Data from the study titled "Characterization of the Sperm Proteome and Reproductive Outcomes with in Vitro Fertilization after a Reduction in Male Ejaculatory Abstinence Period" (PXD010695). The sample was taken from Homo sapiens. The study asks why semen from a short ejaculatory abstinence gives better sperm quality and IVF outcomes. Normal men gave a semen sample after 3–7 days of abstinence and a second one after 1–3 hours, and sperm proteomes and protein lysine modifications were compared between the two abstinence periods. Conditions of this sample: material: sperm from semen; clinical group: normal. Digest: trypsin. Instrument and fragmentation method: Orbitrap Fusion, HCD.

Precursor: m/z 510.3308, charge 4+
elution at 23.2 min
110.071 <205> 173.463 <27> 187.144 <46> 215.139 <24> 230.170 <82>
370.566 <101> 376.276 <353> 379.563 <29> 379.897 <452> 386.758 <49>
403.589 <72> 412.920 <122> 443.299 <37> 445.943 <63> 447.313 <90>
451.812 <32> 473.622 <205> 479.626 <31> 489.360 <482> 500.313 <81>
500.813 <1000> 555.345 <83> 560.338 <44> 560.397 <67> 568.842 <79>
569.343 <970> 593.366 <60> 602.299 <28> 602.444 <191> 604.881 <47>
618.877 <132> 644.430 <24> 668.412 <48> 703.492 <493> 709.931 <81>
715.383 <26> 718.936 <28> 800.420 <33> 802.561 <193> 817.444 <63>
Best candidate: [TMT6plex]-ANK[TMT6plex]LDHVVTIIK[TMT6plex] - 0.99
PTMs: a TMT 6/10/11-plex tag on the N-terminus, a TMT 6/10/11-plex tag on K3 and a TMT 6/10/11-plex tag on K12; Theoretical neutral mass: 2037.2919 Da; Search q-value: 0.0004; Source protein: Protein arginine N-methyltransferase 1 (PRMT1, Q99873); Observed mass: 2037.294 Da; Residues whose order the peaks leave open: A1-K3
Interpreted peaks: 376.276 (y(1)), 489.360 (y(2)), 602.444 (y(3)), 703.492 (y(4)), 802.561 (y(5)), 386.758 (b(3)^2), 443.299 (b(4)^2), 500.813 (b(5)^2), 569.343 (b(6)^2), 379.897 (b(6)^3), 618.877 (b(7)^2), 412.920 (b(7)^3), 668.412 (b(8)^2), 445.943 (b(8)^3), 718.936 (b(9)^2), 479.626 (b(9)^3), 568.842 (y(8)-NH3^2), 560.338 (b(6)-H2O^2), 709.931 (b(9)-H2O^2), 187.144 (internal-TI-CO), 215.139 (internal-TI), 110.071 (imm. H), 230.170 (tag ion)